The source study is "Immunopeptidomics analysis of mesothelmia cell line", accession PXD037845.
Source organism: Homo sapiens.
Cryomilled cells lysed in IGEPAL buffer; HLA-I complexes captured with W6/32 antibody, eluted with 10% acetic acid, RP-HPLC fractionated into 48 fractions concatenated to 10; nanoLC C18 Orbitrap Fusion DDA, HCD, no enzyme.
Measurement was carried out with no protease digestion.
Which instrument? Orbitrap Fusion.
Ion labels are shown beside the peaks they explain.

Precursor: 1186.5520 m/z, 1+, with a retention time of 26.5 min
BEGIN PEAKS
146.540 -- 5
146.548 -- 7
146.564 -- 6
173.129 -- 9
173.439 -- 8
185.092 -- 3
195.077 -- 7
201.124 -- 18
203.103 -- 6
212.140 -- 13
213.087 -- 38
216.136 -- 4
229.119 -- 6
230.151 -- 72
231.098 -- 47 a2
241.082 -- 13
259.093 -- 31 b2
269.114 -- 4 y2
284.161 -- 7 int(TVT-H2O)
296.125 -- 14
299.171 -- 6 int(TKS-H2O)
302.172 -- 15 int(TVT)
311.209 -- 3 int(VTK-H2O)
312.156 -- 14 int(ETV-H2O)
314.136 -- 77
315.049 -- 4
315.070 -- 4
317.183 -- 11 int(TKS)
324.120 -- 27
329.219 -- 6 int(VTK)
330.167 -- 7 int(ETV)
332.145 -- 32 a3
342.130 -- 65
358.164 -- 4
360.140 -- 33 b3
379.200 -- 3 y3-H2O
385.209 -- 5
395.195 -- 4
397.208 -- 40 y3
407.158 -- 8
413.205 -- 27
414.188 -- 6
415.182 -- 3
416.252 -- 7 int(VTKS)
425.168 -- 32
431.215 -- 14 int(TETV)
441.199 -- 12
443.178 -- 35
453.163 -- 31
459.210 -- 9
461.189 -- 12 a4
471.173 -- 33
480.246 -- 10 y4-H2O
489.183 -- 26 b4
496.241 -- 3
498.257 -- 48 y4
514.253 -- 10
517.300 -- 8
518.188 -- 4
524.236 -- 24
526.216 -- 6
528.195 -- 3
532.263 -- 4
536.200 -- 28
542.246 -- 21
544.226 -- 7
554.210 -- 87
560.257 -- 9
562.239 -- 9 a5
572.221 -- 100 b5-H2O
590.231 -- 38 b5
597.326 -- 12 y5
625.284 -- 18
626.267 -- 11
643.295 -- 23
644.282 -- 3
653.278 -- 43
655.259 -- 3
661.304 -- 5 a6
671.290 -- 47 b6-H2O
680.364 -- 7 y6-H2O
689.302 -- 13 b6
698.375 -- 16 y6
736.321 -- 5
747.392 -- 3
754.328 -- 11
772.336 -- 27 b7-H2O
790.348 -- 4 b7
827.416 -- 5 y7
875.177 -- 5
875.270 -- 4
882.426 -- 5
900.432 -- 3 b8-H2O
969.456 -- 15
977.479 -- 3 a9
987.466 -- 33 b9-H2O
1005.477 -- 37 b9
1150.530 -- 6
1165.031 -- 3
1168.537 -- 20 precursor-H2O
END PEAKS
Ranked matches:
* EETETVTKSY - firm, 99%
Formula: C50H79N11O22 | Calculated mass: 1185.5401 Da | Precursor mass error: +3.9 ppm | Share of listed intensity explained: 43% | Backbone bonds with an ion: 8 of 9 | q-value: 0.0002 | Protein: Caldesmon (CALD1, Q05682) | Observed mass: 1185.545 Da | Order taken from the database: none